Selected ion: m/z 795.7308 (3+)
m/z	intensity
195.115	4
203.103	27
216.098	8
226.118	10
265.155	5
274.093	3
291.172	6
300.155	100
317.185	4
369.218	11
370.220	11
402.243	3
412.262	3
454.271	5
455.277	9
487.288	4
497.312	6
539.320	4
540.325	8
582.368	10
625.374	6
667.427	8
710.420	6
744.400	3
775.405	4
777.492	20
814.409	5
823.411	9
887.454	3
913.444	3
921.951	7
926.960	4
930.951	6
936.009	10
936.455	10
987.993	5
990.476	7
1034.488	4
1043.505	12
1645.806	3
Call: SQPNQKLGHPEALSAGTGSPQPPS (prob. 0.90)
Modified residues: none
Formula: C101H161N31O36
Monoisotopic mass: 2384.1721 Da
Mass error: -0.6 ppm
Explained intensity: 51%
Bonds covered: 7 of 23
Protein: Zyxin (ZYX, Q15942)
Position in protein: 290-313
Measured neutral mass: 2384.171 Da
Peak identities:
m/z 195.115: internal PP
m/z 203.103: y2
m/z 216.098: b2
m/z 226.118: internal QP
m/z 300.155: y3
m/z 744.400: b14^2+
m/z 887.454: b18^2+
m/z 921.951: b19-18^2+
m/z 930.951: b19^2+
m/z 990.476: b9
m/z 1034.488: b21-18^2+
m/z 1043.505: b21^2+

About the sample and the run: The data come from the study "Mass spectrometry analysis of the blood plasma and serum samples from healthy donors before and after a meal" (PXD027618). Sampled organism(s): Homo sapiens. Sample conditions: material: blood serum; clinical group: healthy; extract: endogenous peptides (below 10 kDa ultrafiltrate, C18 desalted). Which protease was used? None; the peptides were measured undigested. The peptides were measured on Q Exactive HF.